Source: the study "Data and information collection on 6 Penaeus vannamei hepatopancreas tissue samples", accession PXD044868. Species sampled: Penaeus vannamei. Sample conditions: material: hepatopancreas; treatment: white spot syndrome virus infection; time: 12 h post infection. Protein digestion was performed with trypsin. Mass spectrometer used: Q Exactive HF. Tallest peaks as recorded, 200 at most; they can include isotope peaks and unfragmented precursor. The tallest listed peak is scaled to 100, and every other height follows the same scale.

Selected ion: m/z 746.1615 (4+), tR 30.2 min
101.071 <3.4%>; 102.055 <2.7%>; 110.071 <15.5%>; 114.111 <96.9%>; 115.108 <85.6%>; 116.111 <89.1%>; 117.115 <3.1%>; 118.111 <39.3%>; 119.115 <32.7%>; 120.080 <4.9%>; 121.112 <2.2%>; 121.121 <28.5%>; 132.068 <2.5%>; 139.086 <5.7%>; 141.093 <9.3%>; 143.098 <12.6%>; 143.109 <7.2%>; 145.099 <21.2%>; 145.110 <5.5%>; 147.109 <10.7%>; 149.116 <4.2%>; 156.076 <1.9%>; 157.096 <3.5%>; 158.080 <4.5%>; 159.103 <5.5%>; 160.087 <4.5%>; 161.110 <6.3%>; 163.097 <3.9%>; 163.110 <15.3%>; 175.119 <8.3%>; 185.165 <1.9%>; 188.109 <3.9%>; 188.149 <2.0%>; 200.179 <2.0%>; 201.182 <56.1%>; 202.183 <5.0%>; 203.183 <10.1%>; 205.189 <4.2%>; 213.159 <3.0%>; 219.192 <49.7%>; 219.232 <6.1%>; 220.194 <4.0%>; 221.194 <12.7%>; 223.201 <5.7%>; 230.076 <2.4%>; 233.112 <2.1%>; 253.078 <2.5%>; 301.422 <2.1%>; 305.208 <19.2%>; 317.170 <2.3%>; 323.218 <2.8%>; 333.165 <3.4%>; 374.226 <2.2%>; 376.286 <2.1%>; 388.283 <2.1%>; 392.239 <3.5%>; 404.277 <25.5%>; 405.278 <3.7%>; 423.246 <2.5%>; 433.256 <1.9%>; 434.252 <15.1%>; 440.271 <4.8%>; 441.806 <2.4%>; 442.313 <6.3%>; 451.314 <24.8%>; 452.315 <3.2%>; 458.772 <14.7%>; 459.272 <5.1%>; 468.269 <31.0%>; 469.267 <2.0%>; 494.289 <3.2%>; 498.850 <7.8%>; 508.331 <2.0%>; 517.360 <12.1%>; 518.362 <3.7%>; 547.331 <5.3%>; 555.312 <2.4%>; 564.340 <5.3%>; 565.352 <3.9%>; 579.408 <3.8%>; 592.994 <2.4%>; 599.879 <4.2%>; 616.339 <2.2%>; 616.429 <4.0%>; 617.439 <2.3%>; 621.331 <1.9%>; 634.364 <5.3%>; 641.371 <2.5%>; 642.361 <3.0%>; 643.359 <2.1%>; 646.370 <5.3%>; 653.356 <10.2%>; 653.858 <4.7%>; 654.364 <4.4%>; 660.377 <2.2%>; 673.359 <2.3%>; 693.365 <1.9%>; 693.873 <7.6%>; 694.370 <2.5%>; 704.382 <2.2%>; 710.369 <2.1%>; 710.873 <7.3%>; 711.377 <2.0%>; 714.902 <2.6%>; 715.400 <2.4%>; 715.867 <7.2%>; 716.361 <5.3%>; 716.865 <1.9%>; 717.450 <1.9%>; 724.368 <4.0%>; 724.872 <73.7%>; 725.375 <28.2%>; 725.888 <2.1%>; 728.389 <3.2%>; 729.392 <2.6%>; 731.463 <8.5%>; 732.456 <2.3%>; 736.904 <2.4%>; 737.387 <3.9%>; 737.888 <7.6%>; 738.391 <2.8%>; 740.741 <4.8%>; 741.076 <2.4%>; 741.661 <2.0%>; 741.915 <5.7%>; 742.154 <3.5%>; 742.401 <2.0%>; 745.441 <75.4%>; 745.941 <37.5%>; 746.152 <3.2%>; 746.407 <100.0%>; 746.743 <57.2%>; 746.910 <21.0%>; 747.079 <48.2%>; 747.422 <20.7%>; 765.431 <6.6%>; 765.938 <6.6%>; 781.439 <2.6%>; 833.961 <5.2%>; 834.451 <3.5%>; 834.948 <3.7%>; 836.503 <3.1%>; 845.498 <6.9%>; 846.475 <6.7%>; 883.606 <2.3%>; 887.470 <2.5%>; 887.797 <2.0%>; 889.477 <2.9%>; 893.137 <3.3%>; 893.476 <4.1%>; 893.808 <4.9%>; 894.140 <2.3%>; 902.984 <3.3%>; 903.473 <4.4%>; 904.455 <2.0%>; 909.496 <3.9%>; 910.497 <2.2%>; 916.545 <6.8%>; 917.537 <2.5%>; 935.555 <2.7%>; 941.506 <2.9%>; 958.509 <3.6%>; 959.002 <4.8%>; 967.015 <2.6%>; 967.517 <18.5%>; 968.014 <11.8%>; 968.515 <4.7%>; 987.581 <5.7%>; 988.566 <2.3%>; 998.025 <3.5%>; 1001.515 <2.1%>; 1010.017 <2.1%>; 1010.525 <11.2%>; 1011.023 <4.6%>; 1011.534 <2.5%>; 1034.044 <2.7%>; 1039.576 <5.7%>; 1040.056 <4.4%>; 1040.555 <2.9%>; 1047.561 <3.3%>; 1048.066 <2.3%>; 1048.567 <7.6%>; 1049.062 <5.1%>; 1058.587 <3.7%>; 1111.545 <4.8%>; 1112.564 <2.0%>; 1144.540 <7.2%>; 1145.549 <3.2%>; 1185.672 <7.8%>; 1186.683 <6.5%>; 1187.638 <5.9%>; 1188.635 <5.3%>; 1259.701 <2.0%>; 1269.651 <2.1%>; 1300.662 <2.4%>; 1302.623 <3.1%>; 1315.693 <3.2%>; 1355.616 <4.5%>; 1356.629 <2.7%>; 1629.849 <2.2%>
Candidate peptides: {"(itraq8)-VIVDNAAAEQHTDDSDK(itraq8)IK(itraq8)": "99%"}
Modifications: an iTRAQ 8-plex tag on the N-terminus, an iTRAQ 8-plex tag on K17 and an iTRAQ 8-plex tag on K19
Bond coverage: 15 of 18
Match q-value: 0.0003
Protein: Putative acyl-CoA:lysophosphatidylglycerol acyltransferase 1-like (C7M84_016991, A0A423SLK7)
Residues: 153-171
Precursor neutral mass: 2980.617 Da
Residues the ladder does not order: S15-D16, K17-I18
Assigned peaks: 114.111 = reporter, 116.111 = reporter, 115.108 = reporter, 118.111 = reporter, 119.115 = reporter, 121.121 = reporter, 404.277 = b1, 451.314 = y1, 305.208 = tag ion, 110.071 = imm(H), 517.360 = b2, 731.463 = b4, 498.850 = y3++, 845.498 = b5, 916.545 = b6, 765.431 = y8++, 765.938 = y8++ isotope, 1187.638 = b9, 987.581 = b7, 741.915 = p-H2O++++ isotope, 1188.635 = b9 isotope, 833.961 = y9++, 599.879 = y5++, 616.429 = b3, 405.278 = b1 isotope, 1058.587 = b8, 518.362 = b2 isotope, 998.025 = y12++, 101.071 = imm(Q), 746.152 = p++++, 1315.693 = b10, 452.315 = y1 isotope, 117.115 = reporter, 889.477 = y10-NH3++, 102.055 = imm(E), 714.902 = y7++, 715.400 = y7++ isotope, 121.112 = reporter, 376.286 = a1, 741.661 = p-H2O++++